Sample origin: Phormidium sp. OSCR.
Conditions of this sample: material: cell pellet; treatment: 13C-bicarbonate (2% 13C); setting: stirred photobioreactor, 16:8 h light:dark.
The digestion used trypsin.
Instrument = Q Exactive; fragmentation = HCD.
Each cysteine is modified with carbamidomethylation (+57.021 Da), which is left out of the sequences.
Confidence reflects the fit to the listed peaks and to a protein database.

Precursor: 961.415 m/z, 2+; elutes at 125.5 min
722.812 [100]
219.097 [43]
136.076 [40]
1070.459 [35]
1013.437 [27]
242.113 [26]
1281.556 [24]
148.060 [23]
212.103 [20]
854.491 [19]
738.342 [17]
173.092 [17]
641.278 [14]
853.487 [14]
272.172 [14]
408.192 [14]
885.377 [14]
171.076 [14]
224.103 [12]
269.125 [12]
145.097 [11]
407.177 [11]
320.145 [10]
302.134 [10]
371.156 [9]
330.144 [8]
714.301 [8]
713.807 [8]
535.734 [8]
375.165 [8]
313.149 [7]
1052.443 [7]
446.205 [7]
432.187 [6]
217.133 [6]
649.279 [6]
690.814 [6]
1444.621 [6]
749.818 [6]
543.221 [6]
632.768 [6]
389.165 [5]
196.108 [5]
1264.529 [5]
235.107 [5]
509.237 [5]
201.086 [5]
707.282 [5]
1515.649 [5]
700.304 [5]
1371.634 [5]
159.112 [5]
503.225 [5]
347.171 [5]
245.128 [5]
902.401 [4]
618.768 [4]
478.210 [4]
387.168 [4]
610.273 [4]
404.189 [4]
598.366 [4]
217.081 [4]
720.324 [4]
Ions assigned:
* 148.060 = y1+ +E
* 219.097 = y2+ +A
* 320.145 = y3+ +T
* 407.177 = y4+ +S
* 478.210 = y5+ +A
* 641.278 = y6+ +Y
* 245.128 = b2+ +FP
* 408.192 = b3+ +Y
* 509.237 = b4+ +T
* 738.342 = b6+ +TQ
* 885.377 = b7+ +M(ox)
* 1013.437 = b8+ +Q
* 1070.459 = b9+ +G
* 1281.556 = b11+ +PN
* 1444.621 = b12+ +Y
* 1515.649 = b13+ +A
* 201.086 = y2-H2O+
* 302.134 = y3-H2O+
* 389.165 = y4-H2O+
* 1052.443 = b9-H2O+
* 1264.529 = b11-NH3+
* 217.133 = a2+
* 145.097 = int. TA-CO
* 173.092 = int. TA
* 212.103 = int. PN
* 235.107 = int. YA
* 269.125 = int. GPN
* 375.165 = int. PNY
* 432.187 = int. GPNY
* 446.205 = int. PNYA
* 136.076 = Imm-Y
Rank 1: FPYTTQM(ox)QGPNYASTAE
Estimated confidence: 0.98
Lower-ranked matches: -
Molecular formula: C84H120N20O30S; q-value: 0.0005